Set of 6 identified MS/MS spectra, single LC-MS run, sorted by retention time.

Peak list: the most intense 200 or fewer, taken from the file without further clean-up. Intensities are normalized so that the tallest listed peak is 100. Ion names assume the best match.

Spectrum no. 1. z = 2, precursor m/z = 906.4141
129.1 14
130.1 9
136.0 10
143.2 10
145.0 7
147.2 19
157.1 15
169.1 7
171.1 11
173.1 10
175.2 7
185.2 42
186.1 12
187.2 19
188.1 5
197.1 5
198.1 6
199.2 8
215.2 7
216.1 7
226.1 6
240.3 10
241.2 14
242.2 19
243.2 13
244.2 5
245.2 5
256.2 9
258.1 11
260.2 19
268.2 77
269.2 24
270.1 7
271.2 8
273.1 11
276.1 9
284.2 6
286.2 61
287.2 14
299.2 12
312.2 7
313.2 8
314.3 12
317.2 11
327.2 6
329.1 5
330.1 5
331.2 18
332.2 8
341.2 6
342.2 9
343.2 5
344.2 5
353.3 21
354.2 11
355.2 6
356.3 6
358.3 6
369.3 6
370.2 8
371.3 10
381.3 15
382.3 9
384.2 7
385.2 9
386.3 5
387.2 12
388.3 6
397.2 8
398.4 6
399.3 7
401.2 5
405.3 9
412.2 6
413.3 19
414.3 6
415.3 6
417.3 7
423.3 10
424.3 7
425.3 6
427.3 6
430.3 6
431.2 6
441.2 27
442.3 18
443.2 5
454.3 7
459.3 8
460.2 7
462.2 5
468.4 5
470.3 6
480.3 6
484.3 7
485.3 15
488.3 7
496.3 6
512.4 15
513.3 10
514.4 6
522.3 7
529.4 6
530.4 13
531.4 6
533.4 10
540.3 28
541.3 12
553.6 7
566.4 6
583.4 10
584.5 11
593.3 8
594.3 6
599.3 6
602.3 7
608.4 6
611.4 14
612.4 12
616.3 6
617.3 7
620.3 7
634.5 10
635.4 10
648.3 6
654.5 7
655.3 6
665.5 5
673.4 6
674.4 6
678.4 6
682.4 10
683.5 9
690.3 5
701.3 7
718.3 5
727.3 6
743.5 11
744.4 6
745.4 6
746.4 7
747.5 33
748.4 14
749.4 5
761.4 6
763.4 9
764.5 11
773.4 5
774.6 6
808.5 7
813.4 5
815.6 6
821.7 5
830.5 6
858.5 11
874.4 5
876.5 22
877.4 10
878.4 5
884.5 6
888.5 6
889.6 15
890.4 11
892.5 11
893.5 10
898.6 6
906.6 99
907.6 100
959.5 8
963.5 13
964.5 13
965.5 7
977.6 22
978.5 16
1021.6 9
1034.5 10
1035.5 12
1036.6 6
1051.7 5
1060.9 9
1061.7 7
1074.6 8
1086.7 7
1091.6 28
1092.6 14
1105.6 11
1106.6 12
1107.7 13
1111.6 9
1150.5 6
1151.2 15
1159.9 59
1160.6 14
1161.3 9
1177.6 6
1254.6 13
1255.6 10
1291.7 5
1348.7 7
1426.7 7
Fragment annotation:
147.2	y1 +K
260.2	y2 +L
331.2	y3 +A
459.3	y4 +Q
530.4	y5 +A
690.3	y6 +C(cam)
747.5	y7 +G
876.5	y8 +E
977.6	y9 +T
1091.6	y10 +N
1254.6	y11 +Y
1426.7	y13 +GD
129.1	b2 +GA
242.2	b3 +I
299.2	b4 +G
386.3	b5 +S
443.2	b6 +G
314.3	y3-NH3
441.2	y4-H2O
512.4	y5-H2O
673.4	y6-NH3
858.5	y8-H2O
959.5	y9-H2O
1074.6	y10-NH3
540.3	b7-H2O
358.3	a5
415.3	a6
136.0	immonium Y
531.4	y5 isotope
541.3	b7-H2O isotope
748.4	y7 isotope
877.4	y8 isotope
978.5	y9 isotope
1092.6	y10 isotope
1255.6	y11 isotope
Best match: GAIGSGDYNTEGC(cam)AQALK
Est. probability: 0.99
Calculated monoisotopic mass: 1810.8156 Da

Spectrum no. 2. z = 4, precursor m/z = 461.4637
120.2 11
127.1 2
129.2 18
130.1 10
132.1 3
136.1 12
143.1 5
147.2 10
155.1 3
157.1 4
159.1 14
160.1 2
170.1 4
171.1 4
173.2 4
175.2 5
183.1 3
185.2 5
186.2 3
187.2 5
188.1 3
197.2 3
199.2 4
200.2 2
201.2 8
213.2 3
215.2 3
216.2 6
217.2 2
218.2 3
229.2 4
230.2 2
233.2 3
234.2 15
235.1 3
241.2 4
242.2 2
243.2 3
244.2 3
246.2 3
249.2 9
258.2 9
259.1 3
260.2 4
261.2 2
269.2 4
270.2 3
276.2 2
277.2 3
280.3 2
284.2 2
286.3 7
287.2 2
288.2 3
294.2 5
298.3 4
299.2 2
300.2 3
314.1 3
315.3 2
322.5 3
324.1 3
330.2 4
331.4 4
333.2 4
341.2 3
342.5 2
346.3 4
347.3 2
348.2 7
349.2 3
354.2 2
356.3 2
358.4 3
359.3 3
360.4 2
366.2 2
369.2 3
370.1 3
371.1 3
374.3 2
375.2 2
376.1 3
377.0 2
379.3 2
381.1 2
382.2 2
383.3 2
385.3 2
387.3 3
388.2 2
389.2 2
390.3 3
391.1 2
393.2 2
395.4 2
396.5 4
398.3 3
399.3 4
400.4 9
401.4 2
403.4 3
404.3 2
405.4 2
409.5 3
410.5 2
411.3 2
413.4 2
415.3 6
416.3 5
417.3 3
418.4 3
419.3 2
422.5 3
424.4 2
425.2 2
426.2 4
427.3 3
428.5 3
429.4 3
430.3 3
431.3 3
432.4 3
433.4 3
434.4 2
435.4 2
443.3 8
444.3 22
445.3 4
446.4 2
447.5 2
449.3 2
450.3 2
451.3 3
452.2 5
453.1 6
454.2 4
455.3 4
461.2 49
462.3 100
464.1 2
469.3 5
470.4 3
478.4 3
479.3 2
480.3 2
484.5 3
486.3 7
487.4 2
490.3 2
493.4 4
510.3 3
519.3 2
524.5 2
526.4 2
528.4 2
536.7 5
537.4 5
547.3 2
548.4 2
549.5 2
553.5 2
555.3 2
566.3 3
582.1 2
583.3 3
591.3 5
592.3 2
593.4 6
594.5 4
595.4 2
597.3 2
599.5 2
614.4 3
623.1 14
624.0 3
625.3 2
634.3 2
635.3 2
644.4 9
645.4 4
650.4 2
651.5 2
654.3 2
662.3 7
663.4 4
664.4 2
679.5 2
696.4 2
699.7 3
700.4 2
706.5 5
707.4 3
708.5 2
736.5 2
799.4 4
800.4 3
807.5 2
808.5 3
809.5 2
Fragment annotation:
147.2	y1 +K
294.2	y2 +F
591.3	y4 +HC(cam)
662.3	y5 +A
799.4	y6 +H
400.4	y6²⁺
623.1	y10²⁺
286.3	b2 +WV
415.3	b3 +E
486.3	b4 +A
129.2	y1-H2O
644.4	y5-H2O
258.2	a2
120.2	immonium F
159.1	immonium W
487.4	b4 isotope
592.3	y4 isotope
645.4	y5-H2O isotope
800.4	y6 isotope
Best match: WVEAIGDSWHAHC(cam)FK
Est. probability: 0.99
Calculated monoisotopic mass: 1841.8308 Da
Taxon: Exaiptasia diaphana

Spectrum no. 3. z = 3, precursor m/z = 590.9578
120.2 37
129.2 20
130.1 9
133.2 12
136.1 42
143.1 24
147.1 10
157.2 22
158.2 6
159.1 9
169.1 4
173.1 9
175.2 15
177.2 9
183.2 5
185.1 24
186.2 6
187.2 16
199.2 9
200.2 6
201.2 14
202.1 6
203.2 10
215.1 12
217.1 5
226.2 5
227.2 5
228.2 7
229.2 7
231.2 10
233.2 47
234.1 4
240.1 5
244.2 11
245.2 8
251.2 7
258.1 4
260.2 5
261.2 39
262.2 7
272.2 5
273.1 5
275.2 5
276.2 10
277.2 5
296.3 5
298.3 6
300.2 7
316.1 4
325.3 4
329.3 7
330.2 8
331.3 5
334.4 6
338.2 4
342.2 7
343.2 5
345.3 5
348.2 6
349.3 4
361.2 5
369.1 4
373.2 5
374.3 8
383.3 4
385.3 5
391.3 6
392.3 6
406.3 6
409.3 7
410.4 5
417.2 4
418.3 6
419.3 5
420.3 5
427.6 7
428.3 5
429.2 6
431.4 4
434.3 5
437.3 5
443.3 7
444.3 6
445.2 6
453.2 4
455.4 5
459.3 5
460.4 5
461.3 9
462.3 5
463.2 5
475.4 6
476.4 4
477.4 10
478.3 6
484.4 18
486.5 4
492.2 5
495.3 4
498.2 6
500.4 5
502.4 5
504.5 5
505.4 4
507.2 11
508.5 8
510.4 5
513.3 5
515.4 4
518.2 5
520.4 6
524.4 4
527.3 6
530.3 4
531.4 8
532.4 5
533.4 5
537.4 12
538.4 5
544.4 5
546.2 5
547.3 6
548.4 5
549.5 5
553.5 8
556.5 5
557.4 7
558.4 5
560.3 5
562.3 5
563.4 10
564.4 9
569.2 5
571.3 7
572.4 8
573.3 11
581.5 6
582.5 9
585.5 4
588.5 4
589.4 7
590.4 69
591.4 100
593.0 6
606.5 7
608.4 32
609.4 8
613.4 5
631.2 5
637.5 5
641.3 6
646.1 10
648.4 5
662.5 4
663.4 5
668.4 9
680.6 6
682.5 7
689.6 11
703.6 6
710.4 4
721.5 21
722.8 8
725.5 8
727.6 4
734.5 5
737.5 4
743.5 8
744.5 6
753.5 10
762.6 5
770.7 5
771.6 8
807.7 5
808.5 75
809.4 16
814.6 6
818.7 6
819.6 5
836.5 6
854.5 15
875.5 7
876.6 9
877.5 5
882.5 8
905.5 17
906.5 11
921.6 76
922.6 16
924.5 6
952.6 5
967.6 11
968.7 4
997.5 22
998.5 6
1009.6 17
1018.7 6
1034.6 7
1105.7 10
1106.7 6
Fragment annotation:
147.1	y1 +K
275.2	y2 +K
406.3	y3 +M
905.5	y8
1018.7	y9 +L
1105.7	y10 +S
553.5	y10²⁺
646.1	y12²⁺ +NA
689.6	y13²⁺ +S
572.4	y5-H2O
203.2	a2
477.4	y4 or b9²⁺
136.1	immonium Y
906.5	y8 isotope
1106.7	y10 isotope
Best match: DDYSNASLSDILAMKK
Est. probability: 0.90
Calculated monoisotopic mass: 1769.8506 Da
Taxon: Exaiptasia diaphana

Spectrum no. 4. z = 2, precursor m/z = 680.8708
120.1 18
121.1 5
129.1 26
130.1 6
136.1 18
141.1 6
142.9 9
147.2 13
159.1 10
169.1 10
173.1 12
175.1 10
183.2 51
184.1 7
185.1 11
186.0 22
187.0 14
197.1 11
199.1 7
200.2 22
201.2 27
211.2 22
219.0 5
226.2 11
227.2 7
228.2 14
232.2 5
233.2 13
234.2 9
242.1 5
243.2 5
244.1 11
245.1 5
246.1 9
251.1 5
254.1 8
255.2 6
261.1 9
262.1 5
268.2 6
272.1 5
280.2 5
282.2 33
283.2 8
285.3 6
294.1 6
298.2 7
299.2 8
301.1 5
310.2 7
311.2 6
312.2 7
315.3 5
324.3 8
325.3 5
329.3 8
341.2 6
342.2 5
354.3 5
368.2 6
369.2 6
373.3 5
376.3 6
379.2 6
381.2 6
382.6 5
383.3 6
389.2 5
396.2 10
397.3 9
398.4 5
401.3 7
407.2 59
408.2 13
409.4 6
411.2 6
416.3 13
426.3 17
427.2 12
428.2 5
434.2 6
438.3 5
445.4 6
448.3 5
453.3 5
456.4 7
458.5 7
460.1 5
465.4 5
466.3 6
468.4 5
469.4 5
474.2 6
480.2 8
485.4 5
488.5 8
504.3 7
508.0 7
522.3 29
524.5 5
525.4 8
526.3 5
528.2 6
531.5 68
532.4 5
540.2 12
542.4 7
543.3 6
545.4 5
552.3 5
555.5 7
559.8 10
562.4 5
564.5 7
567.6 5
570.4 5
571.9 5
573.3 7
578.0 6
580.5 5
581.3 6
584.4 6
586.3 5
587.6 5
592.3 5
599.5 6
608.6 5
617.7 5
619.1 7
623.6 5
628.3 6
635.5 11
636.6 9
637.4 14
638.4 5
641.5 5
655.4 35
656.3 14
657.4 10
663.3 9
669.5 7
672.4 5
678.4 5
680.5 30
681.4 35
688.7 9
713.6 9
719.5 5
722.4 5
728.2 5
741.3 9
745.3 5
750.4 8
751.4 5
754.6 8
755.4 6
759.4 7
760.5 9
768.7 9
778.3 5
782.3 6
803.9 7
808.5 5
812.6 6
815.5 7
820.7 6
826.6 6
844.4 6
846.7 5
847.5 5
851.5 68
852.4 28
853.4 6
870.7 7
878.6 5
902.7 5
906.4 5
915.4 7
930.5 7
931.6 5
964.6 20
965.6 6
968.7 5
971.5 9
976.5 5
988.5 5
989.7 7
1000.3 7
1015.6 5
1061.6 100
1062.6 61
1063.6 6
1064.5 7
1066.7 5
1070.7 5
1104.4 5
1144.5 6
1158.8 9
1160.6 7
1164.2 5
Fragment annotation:
147.2	y1 +K
310.2	y2 +Y
407.2	y3 +P
522.3	y4 +D
635.5	y5 +I
750.4	y6 +D
851.5	y7 +T
426.3	y7²⁺
964.6	y8 +L
1061.6	y9 +P
531.5	y9²⁺
201.2	b2 +IS
397.3	b4 +VP
129.1	y1-H2O
504.3	y4-H2O
183.2	b2-H2O
282.2	b3-H2O
379.2	b4-H2O
173.1	a2
136.1	immonium Y
408.2	y3 isotope
751.4	y6 isotope
852.4	y7 isotope
965.6	y8 isotope
1062.6	y9 isotope
Best match: ISVPLTDIDPYK
Est. probability: 0.99
Calculated monoisotopic mass: 1359.7286 Da

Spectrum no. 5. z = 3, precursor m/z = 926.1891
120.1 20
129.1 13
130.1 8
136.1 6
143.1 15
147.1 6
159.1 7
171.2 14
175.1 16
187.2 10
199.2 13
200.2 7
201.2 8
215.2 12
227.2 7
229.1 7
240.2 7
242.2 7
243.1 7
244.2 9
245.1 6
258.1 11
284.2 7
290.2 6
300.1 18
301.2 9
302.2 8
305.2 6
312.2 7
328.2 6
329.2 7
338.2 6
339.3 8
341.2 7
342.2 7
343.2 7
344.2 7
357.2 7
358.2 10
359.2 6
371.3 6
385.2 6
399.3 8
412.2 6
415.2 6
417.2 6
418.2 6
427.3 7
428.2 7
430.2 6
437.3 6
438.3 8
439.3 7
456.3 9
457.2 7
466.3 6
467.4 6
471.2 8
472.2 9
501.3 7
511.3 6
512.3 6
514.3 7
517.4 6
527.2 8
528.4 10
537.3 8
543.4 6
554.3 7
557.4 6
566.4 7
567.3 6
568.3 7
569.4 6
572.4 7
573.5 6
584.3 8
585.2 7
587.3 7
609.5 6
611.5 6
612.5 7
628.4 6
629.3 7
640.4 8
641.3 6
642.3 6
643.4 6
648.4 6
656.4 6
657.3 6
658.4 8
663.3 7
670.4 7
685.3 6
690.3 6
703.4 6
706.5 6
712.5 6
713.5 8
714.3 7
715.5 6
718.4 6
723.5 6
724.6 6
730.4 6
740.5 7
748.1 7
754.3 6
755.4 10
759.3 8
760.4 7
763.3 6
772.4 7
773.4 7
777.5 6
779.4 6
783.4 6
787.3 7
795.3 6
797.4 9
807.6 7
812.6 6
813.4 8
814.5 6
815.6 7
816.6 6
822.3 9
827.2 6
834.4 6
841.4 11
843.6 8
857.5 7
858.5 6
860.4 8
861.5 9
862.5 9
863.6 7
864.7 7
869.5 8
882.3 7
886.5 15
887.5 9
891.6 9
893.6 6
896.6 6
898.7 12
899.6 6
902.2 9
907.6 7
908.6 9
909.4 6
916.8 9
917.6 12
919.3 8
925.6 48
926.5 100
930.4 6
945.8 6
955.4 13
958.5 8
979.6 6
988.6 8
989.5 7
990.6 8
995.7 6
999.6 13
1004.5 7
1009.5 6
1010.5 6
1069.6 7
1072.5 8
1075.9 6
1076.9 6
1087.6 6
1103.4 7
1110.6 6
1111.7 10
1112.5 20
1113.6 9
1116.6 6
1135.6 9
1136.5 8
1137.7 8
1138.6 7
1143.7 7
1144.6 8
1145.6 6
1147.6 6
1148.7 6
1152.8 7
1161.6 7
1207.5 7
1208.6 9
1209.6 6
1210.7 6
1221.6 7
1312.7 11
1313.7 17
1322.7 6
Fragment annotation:
175.1	y1 +R
417.2	y3 +LE
587.3	y5 +GI
658.4	y6 +A
772.4	y7 +N
886.5	y8 +N
999.6	y9 +L
812.6	y15²⁺
898.7	y17²⁺ +DG
955.4	y18²⁺ +L
1111.7	y21²⁺ +AEI
199.2	b2 +VV
328.2	b3 +E
456.3	b4 +Q
783.4	b15²⁺
171.2	a2
887.5	y8 isotope
Best match: VVEQVAEILDGKGLNVLLNNAGILER
Est. probability: 0.99
Calculated monoisotopic mass: 2775.5494 Da
Taxon: Exaiptasia diaphana

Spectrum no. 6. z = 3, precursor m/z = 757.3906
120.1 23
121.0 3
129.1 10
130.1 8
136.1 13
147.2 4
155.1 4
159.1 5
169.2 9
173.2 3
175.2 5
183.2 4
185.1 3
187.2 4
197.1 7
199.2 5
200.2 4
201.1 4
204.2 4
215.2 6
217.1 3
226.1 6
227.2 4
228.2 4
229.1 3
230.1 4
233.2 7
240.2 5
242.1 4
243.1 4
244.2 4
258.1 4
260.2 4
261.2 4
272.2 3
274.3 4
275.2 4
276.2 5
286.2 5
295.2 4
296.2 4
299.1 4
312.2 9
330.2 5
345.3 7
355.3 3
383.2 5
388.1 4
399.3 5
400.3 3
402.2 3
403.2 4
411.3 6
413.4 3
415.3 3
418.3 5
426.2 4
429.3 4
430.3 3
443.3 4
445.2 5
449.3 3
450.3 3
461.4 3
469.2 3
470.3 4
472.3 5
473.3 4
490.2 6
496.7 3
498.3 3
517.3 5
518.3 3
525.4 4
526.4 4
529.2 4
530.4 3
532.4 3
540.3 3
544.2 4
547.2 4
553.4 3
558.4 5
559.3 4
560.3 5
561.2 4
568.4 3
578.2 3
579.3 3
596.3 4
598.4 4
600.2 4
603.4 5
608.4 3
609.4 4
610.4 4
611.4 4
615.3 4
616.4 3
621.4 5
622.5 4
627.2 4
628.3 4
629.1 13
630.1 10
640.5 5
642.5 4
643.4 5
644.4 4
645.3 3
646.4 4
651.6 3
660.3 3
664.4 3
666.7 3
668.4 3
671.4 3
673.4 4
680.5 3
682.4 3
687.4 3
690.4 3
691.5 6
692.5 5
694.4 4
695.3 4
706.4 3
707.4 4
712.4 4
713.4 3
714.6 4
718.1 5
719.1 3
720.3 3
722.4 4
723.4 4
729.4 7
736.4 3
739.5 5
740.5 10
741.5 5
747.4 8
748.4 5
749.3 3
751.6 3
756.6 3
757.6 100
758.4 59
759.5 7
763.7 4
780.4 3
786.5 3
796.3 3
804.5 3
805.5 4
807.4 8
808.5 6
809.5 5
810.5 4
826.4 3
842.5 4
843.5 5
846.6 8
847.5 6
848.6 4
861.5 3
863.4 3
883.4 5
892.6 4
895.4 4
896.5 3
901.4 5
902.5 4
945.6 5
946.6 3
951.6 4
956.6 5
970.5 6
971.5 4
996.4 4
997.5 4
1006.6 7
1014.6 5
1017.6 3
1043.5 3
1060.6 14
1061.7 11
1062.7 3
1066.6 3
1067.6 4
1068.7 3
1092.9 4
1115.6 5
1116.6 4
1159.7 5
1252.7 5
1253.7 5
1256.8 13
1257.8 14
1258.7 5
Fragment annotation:
147.2	y1 +K
260.2	y2 +L
418.3	y4 +GT
517.3	y5 +V
759.5	y7 +EL
846.6	y8 +S
945.6	y9 +V
1060.6	y10 +D
1159.7	y11 +V
1256.8	y12 +P
629.1	y12²⁺
490.2	b4
603.4	b5 +L
660.3	b6 +G
747.4	b7 +S
901.4	b9 +PG
1014.6	b10 +I
129.1	y1-H2O
258.1	b2-H2O
729.4	b7-H2O
883.4	b9-H2O
996.4	b10-H2O
748.4	b7 isotope
902.5	b9 isotope
946.6	y9 isotope
1061.7	y10 isotope
Best match: C(cam)DVDLGSPGIPVDVSELVGTLK
Est. probability: 0.99
Calculated monoisotopic mass: 2269.1512 Da
Taxon: Exaiptasia diaphana

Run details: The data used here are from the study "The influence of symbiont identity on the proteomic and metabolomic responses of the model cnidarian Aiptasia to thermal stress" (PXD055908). The analysed material came from Exaiptasia diaphana. Host fraction separated from symbionts by centrifugation, freeze-dried; proteins from metabolite-extraction pellet by filter-aided prep (SDC, reduction, alkylation, trypsin), C18 desalting; nanoLC C18 gradient, Orbitrap Fusion Lumos DDA top-20 HCD, ion-trap MS2. Sample conditions: material: host tissue fraction (symbionts removed). The proteins had been digested by trypsin. MS instrument: Orbitrap Fusion Lumos | fragmentation: HCD. MS2 resolution: low (0.5 m/z tolerance).